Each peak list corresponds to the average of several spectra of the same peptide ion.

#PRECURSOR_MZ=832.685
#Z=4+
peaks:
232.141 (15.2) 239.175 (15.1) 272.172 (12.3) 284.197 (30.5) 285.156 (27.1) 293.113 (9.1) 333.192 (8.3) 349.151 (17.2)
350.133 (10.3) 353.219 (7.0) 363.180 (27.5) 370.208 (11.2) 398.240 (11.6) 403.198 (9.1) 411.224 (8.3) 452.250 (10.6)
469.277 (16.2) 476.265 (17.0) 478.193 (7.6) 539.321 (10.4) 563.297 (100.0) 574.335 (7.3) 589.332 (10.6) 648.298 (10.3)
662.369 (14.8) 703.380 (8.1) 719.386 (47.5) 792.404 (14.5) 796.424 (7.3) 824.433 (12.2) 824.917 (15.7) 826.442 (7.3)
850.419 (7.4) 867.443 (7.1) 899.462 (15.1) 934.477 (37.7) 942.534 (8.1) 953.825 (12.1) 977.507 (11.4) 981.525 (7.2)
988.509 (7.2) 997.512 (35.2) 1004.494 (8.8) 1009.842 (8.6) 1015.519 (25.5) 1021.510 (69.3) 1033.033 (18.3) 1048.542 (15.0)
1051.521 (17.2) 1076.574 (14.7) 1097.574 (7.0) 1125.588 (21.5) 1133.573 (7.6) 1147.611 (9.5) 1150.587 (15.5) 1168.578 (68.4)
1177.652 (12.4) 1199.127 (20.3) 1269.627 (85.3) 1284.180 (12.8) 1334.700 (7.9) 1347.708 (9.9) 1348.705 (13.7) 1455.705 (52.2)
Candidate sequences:
- ALVNAYEGLFGKAPVVDKWTFSTNGVSIMGR [0.99]
PTMs: none
Formula: C152H235N39O43S
Theoretical neutral mass: 3326.7122 Da
Explained intensity: 76%
Backbone bonds with an ion: 22 of 30
Source protein: Uncharacterized protein YgeY (ygeY, P65807)
Taxon: Escherichia coli
Order not fixed by the main ion series: A1-L2, G8-L9, G11-K12, P14-D17, T23-N24, G30-R31
Ions assigned:
y5+	563.297
y12+	1269.627
y10+	1021.510
y11+	1168.578
y13+	1455.705
y7+	719.386
y9+	934.477
y18++	997.512
b3+	284.197
y3+	363.180
internal-VNA	285.156
y28+++	1015.519
y21++	1125.588
y22++	1199.127
y19++	1033.033
internal-NAY	349.151
y4+	476.265
b5+	469.277
y2+	232.141
y29+++	1048.542
y6+	662.369
y14++	792.404
y25++	1348.705
y24++	1284.180
y26+++	953.825
b4+	398.240
y27+++	977.507
b5-NH3+	452.250
internal-PVVDK	539.321
internal-YEG	350.133
internal-YE	293.113
internal-PVVD	411.224
internal-FGK	333.192
b13+	1334.700
internal-NAYE	478.193
y18-H2O++	988.509

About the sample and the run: Species of origin: Escherichia coli. Note that fragmentation was by HCD.